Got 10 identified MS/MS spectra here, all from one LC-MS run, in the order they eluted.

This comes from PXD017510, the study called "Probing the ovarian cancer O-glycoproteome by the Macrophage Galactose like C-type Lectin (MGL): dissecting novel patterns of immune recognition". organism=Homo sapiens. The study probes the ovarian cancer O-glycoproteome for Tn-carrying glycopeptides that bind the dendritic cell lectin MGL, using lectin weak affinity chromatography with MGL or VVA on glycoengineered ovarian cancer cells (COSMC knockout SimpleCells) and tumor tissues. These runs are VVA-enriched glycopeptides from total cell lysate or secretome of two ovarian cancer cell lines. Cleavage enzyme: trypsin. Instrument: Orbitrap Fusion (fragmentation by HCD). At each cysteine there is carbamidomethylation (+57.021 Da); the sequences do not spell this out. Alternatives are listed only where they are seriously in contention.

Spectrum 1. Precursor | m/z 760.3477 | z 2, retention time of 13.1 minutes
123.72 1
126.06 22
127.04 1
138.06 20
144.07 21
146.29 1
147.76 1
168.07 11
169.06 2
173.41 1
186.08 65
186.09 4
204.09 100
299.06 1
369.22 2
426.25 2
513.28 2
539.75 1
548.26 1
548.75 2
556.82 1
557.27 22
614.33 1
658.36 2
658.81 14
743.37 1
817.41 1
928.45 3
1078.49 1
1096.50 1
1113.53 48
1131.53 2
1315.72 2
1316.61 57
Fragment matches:
138.06	ox HexNAc fragment
144.07	ox HexNAc fragment
168.07	ox HexNAc-2H2O
169.06	b2-17
186.08	ox HexNAc-H2O
186.09	b2
204.09	ox HexNAc
369.22	y3
426.25	y4
513.28	y5
557.27	Y0^2
614.33	y6
658.81	Y1^2
743.37	y7
928.45	y9
1113.53	Y0
1316.61	Y1
Best candidate: GQGQETSGPPR with O-linked sugar of composition HexNAc2 (+406.159 Da) (unlocalised) (prob. 90%)

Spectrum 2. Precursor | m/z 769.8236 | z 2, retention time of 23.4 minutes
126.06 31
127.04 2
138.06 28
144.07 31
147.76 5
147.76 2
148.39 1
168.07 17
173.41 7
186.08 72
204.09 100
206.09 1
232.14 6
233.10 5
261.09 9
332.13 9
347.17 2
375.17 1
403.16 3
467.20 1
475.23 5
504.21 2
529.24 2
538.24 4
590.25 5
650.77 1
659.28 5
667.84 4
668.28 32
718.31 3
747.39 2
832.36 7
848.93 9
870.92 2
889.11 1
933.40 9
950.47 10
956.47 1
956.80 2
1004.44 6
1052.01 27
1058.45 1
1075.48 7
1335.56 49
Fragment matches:
138.06	ox HexNAc fragment
144.07	ox HexNAc fragment
168.07	ox HexNAc-2H2O
186.08	ox HexNAc-H2O
204.09	ox HexNAc
232.14	y2
233.10	a2
261.09	b2
332.13	b3
347.17	y3
375.17	a4
403.16	b4
467.20	y8^2
475.23	y4
504.21	b5
529.24	y10-18^2
538.24	y10^2
590.25	y5
668.28	Y0^2
718.31	y6
832.36	y7
933.40	y8
1004.44	y9
1058.45	y10-17
1075.48	y10
1335.56	Y0
Best candidate: MEAAT[Glycan:O-HexNAc1]NQDQDGR (prob. 90%)
Mods: O-linked sugar of composition HexNAc1 on T5
From protein: Volume-regulated anion channel subunit LRRC8D (LRRC8D, Q7L1W4)
Protein's organism: Homo sapiens

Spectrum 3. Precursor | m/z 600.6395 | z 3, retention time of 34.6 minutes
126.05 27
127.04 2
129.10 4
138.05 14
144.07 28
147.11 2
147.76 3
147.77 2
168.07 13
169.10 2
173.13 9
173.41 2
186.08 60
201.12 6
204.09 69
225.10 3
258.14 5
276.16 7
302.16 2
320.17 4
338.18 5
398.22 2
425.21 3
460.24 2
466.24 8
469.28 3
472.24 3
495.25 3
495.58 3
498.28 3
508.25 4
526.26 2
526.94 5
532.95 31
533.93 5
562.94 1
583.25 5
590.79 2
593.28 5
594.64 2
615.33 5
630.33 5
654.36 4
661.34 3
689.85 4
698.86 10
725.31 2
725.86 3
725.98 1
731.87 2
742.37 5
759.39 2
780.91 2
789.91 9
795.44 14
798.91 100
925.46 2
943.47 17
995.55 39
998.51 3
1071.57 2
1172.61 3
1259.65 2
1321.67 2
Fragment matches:
129.10	y1-18
138.05	ox HexNAc fragment
144.07	ox HexNAc fragment
147.11	y1
168.07	ox HexNAc-2H2O
173.13	a2
186.08	ox HexNAc-H2O
201.12	b2
204.09	ox HexNAc
225.10	int. SH
258.14	y2-18
276.16	y2
320.17	b3-18
338.18	b3
425.21	b4
466.24	y13^3
472.24	y9^2
495.25	y14^3
495.58	y14^3 M+1
508.25	b5-18
526.26	b5
532.95	Y0^3
615.33	y5
630.33	y12^2
654.36	b6
661.34	b13^2
689.85	y13-18^2
698.86	y13^2
725.86	b14^2
742.37	y14^2
759.39	y7
798.91	Y0^2
925.46	y9-18
943.47	y9
1071.57	y10
1172.61	y11
1259.65	y12
1321.67	b13
Best candidate: LSHSTKPSGSPLEEK with O-linked sugar of composition HexNAc1 (+203.079 Da); the site is not settled (prob. 90%)

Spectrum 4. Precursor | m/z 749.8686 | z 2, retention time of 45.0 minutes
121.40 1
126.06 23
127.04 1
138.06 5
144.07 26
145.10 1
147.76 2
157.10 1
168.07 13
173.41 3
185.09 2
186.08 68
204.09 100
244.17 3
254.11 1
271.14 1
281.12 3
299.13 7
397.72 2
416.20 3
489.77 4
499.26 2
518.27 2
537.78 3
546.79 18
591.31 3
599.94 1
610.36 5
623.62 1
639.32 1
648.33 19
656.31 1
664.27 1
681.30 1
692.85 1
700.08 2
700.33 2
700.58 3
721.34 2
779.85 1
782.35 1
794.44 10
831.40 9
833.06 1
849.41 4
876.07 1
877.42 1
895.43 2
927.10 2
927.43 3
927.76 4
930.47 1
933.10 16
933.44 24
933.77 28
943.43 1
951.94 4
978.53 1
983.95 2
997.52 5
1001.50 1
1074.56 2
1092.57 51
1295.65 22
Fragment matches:
138.06	ox HexNAc fragment
144.07	ox HexNAc fragment
157.10	int. PS-28
168.07	ox HexNAc-2H2O
185.09	int. PS
186.08	ox HexNAc-H2O
204.09	ox HexNAc
244.17	y2
271.14	a4
281.12	b4-18
299.13	b4
397.72	y8^2
489.77	y10^2
546.79	Y0^2
610.36	y6
648.33	Y1^2
794.44	y8
831.40	b10-18
849.41	b10
978.53	y10
1092.57	Y0
1295.65	Y1
Best candidate: GGPSPSPPTAPK plus O-linked sugar of composition HexNAc2 (+406.159 Da), site not determined (prob. 90%)

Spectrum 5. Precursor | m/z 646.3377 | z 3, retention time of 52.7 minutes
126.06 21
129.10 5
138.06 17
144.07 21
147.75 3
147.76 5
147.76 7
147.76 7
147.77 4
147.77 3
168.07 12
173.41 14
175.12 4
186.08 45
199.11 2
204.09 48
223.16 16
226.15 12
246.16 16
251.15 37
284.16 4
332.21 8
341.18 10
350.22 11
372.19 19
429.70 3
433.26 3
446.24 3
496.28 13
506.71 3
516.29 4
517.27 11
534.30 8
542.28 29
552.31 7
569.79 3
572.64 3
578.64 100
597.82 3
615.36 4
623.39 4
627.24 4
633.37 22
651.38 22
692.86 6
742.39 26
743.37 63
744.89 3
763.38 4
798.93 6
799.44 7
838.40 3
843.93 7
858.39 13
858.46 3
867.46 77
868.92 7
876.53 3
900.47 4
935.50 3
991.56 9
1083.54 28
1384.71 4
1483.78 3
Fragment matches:
138.06	ox HexNAc fragment
144.07	ox HexNAc fragment
168.07	ox HexNAc-2H2O
175.12	y1
186.08	ox HexNAc-H2O
204.09	ox HexNAc
223.16	a2
226.15	int. PK
246.16	y2
251.15	b2
332.21	b3-18
341.18	int. PKD
350.22	b3
372.19	y7^2
429.70	y8^2
433.26	b4-18
446.24	y4
496.28	b9^2
517.27	y5
534.30	b5-18
542.28	y10^2
552.31	b5
578.64	Y0^3
623.39	a6
633.37	b6-18
651.38	b6
692.86	y13^2
742.39	y14^2
743.37	y7
744.89	b14^2
798.93	y15^2
799.44	y15^2 M+1
858.39	y8
867.46	Y0^2
876.53	b8
991.56	b9
1083.54	y10
1384.71	y13
1483.78	y14
Best candidate: HLVTTVPKDPEAAEAR plus O-linked sugar of composition HexNAc1 (+203.079 Da), site not determined (prob. 90%)

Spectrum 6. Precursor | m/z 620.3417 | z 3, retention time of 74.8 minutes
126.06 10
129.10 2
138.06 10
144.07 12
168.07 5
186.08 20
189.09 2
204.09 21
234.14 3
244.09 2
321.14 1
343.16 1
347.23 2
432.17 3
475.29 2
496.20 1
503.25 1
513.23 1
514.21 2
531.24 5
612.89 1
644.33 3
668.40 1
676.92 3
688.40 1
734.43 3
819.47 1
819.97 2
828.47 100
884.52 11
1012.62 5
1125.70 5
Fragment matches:
129.10	y1-18
138.06	ox HexNAc fragment
144.07	ox HexNAc fragment
168.07	ox HexNAc-2H2O
186.08	ox HexNAc-H2O
189.09	b2
204.09	ox HexNAc
234.14	y2
244.09	int. DQ
343.16	int. DQV
347.23	y3
432.17	b4
475.29	y5
503.25	a5
513.23	b5-18
514.21	b5-17
531.24	b5
612.89	y12^2
644.33	b6
668.40	y13-17^2
676.92	y13^2
688.40	y7
734.43	y14^2
828.47	Y0^2
884.52	y9
1012.62	y10
1125.70	y11
Best candidate: STDQVIKPVNVGALSK + O-linked sugar of composition HexNAc1 (+203.079 Da) (site open) (prob. 90%)

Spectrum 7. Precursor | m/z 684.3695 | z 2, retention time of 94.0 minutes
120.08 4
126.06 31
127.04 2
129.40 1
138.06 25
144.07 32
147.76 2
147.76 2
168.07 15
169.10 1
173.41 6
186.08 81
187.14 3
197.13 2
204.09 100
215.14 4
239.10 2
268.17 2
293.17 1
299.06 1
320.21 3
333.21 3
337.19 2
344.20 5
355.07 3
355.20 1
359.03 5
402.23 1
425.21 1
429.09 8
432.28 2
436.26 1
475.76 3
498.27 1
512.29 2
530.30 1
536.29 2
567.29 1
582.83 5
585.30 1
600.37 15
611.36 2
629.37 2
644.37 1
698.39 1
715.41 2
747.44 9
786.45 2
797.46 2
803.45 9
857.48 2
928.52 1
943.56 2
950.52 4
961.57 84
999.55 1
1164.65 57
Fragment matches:
120.08	immonium F
138.06	ox HexNAc fragment
144.07	ox HexNAc fragment
168.07	ox HexNAc-2H2O
169.10	int. PA
186.08	ox HexNAc-H2O
187.14	a2
197.13	b2-18
204.09	ox HexNAc
215.14	b2
268.17	int. PAV
333.21	y3
344.20	b3-18
355.20	int. PAVS
432.28	y4
512.29	b5-18
530.30	b5
582.83	Y1^2
600.37	y6
611.36	b6-18
629.37	b6
698.39	b7-18
747.44	y7
797.46	b8-18
961.57	Y0
1164.65	Y1
Best candidate: LTFPAVSVK with O-linked sugar of composition HexNAc2 (+406.159 Da) (unlocalised) (prob. 90%)

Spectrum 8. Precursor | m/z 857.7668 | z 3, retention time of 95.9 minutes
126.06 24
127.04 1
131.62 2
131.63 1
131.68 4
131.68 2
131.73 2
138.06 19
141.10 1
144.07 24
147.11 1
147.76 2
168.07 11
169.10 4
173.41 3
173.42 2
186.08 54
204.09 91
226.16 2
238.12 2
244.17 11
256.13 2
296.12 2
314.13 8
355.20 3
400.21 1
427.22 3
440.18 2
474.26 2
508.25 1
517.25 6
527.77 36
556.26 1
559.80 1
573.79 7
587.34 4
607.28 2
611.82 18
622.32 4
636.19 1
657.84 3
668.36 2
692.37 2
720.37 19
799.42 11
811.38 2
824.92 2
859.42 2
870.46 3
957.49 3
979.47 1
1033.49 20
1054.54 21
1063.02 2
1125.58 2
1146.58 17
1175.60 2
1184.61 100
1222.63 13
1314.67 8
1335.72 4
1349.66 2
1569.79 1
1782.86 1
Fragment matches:
138.06	ox HexNAc fragment
141.10	int. PA-28
144.07	ox HexNAc fragment
147.11	y1
168.07	ox HexNAc-2H2O
169.10	int. PA
186.08	ox HexNAc-H2O
204.09	ox HexNAc
226.16	y2-18
238.12	int. APS-18
244.17	y2
256.13	int. APS
296.12	int. PTD-18
314.13	int. PTD
355.20	y3-18
400.21	y7^2
427.22	y8-17^2
474.26	y4
508.25	b9-18^2
517.25	b9^2
527.77	y10^2
556.26	int. PDLTE
573.79	b10^2
587.34	y5
607.28	b5
611.82	y12^2
622.32	b11^2
657.84	b12^2
668.36	y13^2
692.37	a6
720.37	b6
799.42	y7
824.92	y16^2
870.46	y8
957.49	y9
1033.49	b9
1054.54	y10
1063.02	b20^2
1125.58	y11
1146.58	b10
1184.61	Y0^2
1222.63	y12
1314.67	b12
1335.72	y13
1569.79	b15
Best candidate: YRSEALPTDLPAPSAPDLTEPK with O-linked sugar of composition HexNAc1 (+203.079 Da); the site is not settled (prob. 90%)

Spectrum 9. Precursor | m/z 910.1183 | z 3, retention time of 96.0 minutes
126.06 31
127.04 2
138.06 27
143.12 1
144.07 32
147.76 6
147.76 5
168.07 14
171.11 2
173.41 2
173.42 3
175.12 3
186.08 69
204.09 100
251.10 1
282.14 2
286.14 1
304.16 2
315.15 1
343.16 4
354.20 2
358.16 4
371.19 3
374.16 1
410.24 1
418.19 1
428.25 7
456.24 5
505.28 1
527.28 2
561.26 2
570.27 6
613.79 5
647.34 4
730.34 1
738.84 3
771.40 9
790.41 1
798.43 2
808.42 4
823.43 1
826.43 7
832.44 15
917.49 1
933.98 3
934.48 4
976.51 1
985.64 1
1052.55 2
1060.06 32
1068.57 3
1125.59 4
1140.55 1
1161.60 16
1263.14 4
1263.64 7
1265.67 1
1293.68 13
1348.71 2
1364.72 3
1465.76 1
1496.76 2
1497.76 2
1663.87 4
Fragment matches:
138.06	ox HexNAc fragment
143.12	a2
144.07	ox HexNAc fragment
168.07	ox HexNAc-2H2O
171.11	b2
175.12	y1
186.08	ox HexNAc-H2O
204.09	ox HexNAc
286.14	b3
304.16	y2
343.16	b4
371.19	int. IQE
428.25	a5
456.24	b5
561.26	y4
647.34	y12^2
771.40	y6
798.43	a9
808.42	b9-18
823.43	y16-18^2
826.43	b9
832.44	y16^2
917.49	y18^2
976.51	b11-18
1060.06	Y0^2
1068.57	y9
1125.59	y10
1161.60	Y1^2
1293.68	y12
1348.71	b15
1364.72	y13
1465.76	y14
1663.87	y16
Best candidate: GLDGLPTTAPAGPSLPIQEER with O-linked sugar of composition HexNAc3 (+609.238 Da) (unlocalised) (prob. 90%)

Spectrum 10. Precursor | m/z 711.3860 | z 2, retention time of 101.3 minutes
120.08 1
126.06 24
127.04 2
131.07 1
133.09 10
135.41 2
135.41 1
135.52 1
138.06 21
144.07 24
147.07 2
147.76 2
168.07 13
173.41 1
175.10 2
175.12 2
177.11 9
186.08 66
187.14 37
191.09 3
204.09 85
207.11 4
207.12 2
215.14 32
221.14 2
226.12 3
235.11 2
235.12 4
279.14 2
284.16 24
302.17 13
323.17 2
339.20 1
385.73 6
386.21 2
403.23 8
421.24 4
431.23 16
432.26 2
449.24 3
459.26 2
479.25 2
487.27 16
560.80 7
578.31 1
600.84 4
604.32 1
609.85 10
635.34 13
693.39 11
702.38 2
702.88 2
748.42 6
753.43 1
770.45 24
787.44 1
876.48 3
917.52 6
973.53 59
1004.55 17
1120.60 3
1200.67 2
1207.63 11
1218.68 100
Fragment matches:
120.08	immonium F
138.06	ox HexNAc fragment
144.07	ox HexNAc fragment
168.07	ox HexNAc-2H2O
175.12	y1
186.08	ox HexNAc-H2O
187.14	a2
204.09	ox HexNAc
207.11	int. SF-28
215.14	b2
226.12	int. PQ
235.11	int. SF
284.16	b3-18
302.17	b3
339.20	int. PQL
385.73	y7^2
421.24	a4
431.23	b4-18
432.26	y4
449.24	b4
459.26	y8^2
609.85	Y0^2
753.43	y7-17
770.45	y7
787.44	b7
917.52	y8
1004.55	y9
1218.68	Y0
Best candidate: TLSFPQLGVTR + O-linked sugar of composition HexNAc1 (+203.079 Da) (site open) (prob. 90%)